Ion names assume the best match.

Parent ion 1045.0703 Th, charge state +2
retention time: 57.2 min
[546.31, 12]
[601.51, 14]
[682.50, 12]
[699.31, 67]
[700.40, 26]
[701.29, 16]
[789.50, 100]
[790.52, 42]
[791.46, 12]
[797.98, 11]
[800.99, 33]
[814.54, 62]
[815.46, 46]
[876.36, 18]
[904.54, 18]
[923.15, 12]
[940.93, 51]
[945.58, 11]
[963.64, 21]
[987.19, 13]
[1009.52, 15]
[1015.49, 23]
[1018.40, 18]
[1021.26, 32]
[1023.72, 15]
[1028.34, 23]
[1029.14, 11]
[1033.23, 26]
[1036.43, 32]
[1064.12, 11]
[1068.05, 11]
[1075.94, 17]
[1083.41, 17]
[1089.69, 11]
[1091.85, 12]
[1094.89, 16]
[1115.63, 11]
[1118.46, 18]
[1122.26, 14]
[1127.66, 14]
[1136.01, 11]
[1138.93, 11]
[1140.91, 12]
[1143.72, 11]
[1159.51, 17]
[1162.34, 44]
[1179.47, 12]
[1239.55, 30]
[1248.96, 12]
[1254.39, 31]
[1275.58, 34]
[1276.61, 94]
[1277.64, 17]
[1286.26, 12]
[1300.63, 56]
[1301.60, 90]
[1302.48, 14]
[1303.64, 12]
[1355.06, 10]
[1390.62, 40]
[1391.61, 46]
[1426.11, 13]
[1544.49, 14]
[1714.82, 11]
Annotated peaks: y3 = 546.31; b4-NH3 = 682.50; b4 = 699.31; b4 M+1 = 700.40; y5 = 789.50; y5 M+1 = 790.52; b12^2 = 800.99; b5 = 814.54; y6 = 904.54; y7 = 1018.40; prec-H2O^2 = 1036.43; y8 = 1089.69; y9 = 1275.58; b9 = 1300.63; y10 = 1390.62
Call: [TMT6plex]-RVVDDWANDGWGLK[TMT6plex]
How sure: very strong, 99%
Mods: a TMT 6/10/11-plex tag on the N-terminus and a TMT 6/10/11-plex tag on K14
Theoretical neutral mass: 2088.1158 Da
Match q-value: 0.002
Source protein: Calnexin (Canx, P35564)
Protein's organism: Mus musculus
Order taken from the database: R1-D4, G10-W11, L13-K14

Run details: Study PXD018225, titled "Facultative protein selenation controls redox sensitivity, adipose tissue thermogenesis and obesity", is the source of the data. This one is from Mus musculus. The study developed a mass spectrometric method to detect selenium incorporated into proteins in place of sulfur, focusing on thermogenic adipose tissue in mice. It examined facultative selenocysteine incorporation at cysteine sites such as UCP1 C253 and the effect of dietary selenium supplementation. Proteolysis was carried out with trypsin. MS2 spectra: CID, acquired on LTQ Orbitrap Velos. Fragment masses are of low resolution, good to about 0.5 m/z.